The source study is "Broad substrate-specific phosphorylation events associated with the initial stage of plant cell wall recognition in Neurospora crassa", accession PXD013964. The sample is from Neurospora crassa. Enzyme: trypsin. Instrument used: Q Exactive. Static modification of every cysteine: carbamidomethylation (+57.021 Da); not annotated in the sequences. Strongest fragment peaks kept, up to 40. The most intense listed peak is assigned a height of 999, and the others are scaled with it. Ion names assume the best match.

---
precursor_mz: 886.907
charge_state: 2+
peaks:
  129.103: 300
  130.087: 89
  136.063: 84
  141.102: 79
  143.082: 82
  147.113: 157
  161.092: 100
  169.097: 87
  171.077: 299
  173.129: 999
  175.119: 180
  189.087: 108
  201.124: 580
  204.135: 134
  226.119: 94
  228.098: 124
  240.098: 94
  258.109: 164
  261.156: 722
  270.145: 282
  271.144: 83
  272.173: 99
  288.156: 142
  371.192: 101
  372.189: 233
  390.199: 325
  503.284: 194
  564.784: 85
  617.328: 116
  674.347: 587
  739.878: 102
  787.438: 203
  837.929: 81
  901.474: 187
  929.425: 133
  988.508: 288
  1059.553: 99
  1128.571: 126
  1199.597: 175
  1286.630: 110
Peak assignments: 147.113 y1 +K, 204.135 y2 +G, 261.156 y3 +G, 390.199 y4 +E, 503.284 y5 +L, 617.328 y6 +N, 674.347 y7 +G, 787.438 y8 +L, 901.474 y9 +N, 988.508 y10 +S, 1059.553 y11 +A, 201.124 b2 +SL, 288.156 b3 +S, 129.103 y1-H2O, 130.087 y1-NH3, 372.189 y4-H2O, 1128.571 y12-H3PO4, 564.784 y12-H3PO4(2+), 1199.597 y13-H3PO4, 1286.630 y14-H3PO4, 270.145 b3-H2O, 371.192 b4-H2O, 173.129 a2, 161.092 internal ST-CO, 171.077 internal ST-H2O, 189.087 internal ST
Interpretation: SLSTSAS(ph)ASNLGNLEGGK
Certainty: 98%
Other candidates: none
Modifications: phosphorylation on S7
Formula: C68H118N21O32P
Intensity explained: 82%
Backbone bonds with an ion: 13 of 17
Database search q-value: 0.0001
Protein match: Ubiquitin carboxyl-terminal hydrolase 19 (NCU00398, U9W3G1)
Organism: Neurospora crassa
Stretches of unproven order: S1-L2, T4-S7